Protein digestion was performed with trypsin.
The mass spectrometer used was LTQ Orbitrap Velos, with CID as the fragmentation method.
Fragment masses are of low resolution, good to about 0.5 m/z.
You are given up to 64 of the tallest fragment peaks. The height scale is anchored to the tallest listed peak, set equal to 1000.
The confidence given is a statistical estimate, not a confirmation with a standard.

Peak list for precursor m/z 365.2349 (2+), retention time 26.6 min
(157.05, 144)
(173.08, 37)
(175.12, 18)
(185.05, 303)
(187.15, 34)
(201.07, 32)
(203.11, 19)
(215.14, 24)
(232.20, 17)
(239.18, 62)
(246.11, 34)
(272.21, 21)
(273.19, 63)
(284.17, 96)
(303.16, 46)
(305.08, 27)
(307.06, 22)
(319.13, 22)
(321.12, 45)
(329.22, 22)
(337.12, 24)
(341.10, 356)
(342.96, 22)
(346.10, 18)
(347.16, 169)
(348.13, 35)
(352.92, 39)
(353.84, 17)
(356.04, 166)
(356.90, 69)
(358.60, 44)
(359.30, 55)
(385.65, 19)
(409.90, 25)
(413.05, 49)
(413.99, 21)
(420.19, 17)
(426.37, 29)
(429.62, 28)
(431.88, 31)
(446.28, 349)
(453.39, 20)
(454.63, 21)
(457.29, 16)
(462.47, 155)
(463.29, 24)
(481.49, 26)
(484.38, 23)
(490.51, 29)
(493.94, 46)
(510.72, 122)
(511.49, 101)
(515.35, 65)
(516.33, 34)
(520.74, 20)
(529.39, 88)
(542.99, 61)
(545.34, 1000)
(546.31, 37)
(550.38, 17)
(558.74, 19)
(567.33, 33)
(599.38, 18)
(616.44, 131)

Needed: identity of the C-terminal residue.
R (arginine).

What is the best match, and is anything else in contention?
IAVSLAR 98%

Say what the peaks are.
a2 or y1-H2O (157.05) | y1 (175.12) | b2 (185.05) | y2 (246.11) | b3 (284.17) | y3-H2O (341.10) | precursor-H2O^2+ (356.04) | y3 (359.30) | y4 (446.28) | b5 (484.38) | y5 (545.34) | y5 iso1 (546.31) | y6 (616.44)

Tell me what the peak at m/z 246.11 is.
m/z 246.11 is labelled y2, which refers to the last 2 residues (AR), charge 1+.